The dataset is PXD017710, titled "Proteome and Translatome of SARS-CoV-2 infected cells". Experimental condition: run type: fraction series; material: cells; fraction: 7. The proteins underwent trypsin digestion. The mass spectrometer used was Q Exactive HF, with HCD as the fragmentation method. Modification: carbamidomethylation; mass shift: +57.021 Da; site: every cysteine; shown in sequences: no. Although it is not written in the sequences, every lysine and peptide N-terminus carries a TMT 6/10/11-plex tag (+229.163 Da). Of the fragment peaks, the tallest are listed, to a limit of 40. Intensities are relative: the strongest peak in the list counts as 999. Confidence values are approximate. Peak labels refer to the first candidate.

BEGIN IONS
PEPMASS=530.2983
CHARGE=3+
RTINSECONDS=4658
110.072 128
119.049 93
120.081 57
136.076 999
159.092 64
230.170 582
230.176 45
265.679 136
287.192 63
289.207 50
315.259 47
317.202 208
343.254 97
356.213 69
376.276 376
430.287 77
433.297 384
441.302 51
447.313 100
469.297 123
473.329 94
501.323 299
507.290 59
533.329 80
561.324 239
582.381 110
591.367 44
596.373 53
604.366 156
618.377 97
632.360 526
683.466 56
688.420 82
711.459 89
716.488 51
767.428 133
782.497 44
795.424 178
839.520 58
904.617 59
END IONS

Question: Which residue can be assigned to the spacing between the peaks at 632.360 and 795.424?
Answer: They sit 163.064 apart, and that matches tyrosine (Y) (residue mass 163.063).

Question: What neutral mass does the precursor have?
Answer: Applying (m/z − 1.00728) × 3 yields 1587.873 Da.

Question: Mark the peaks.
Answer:
mz,ion
376.276,y1
433.297,y2
265.679,y3^2
317.202,b1
561.324,b3
632.360,b4
795.424,b5
289.207,a1
533.329,a3
604.366,a4
767.428,a5
120.081,immonium F
136.076,immonium Y
230.170,cleaved tag

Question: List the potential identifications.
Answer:
1. SPFAYYTPGK (near certain, 99%)
Likely interfering peptide: LSAPLAGMGNAK, charge 3, m/z 529.98; its peaks: b2 430.287, y2 447.313, b3 501.323, y4 618.377, b5 711.459, b6 782.497, b7 839.520